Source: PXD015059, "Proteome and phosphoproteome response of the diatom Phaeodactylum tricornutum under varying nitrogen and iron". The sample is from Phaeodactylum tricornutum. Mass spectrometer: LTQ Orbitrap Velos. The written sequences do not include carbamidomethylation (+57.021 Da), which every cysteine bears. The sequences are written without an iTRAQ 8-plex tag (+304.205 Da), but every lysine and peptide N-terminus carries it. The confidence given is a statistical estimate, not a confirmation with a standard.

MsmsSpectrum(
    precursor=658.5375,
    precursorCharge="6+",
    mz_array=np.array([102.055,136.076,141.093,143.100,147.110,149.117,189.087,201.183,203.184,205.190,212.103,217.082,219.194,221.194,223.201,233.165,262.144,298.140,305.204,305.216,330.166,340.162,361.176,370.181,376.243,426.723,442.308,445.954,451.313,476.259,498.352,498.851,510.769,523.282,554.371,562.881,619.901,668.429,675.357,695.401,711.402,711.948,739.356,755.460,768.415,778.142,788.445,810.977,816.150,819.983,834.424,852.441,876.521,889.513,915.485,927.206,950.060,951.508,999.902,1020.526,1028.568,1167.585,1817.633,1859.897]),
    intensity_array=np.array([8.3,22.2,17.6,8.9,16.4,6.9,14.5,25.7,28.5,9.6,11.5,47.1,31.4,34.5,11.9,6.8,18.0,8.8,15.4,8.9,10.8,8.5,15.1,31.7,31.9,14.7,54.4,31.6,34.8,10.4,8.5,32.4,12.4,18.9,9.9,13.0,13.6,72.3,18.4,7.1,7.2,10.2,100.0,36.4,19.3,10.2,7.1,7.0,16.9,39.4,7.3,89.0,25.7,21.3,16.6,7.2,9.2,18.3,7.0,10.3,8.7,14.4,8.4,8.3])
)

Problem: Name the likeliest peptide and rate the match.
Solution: AM[Oxidation]TDLVSELGYDKFLESSPNQLKK
Estimated confidence: 99%

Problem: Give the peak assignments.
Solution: 739.356 = b4, 852.441 = b5, 668.429 = y6++, 442.308 = y2++, 217.082 = TD internal, 819.983 = y9++, 755.460 = y8++, 451.313 = y1, 498.851 = y3++, 376.243 = b1, 445.954 = y6+++, 876.521 = y10++, 136.076 = Y immonium, 889.513 = y15+++, 768.415 = GYDK internal, 523.282 = b2, 675.357 = b4-CH4SO, 951.508 = b6, 816.150 = y13+++, 189.087 = TD-CO internal, 1167.585 = b8, 619.901 = y5++, 562.881 = y4++, 212.103 = PN internal, 330.166 = TDL internal, 1020.526 = b7-H2O, 711.948 = y7++, 554.371 = y4-NH3++, 950.060 = y11++, 305.216 = cleaved tag, 340.162 = PNQ internal, 102.055 = E immonium, 834.424 = b5-H2O, 927.206 = y16+++, 711.402 = YDK internal, 695.401 = DKF internal, 788.445 = b5-CH4SO, 810.977 = y9-H2O++

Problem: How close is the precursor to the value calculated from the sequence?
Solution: We calculate m/z 658.5380, so the error is -0.8 ppm.

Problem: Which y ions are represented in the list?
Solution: y1, y2, y3, y4, y5, y6, y7, y8, y9, y10, y11, y13, y15 and y16.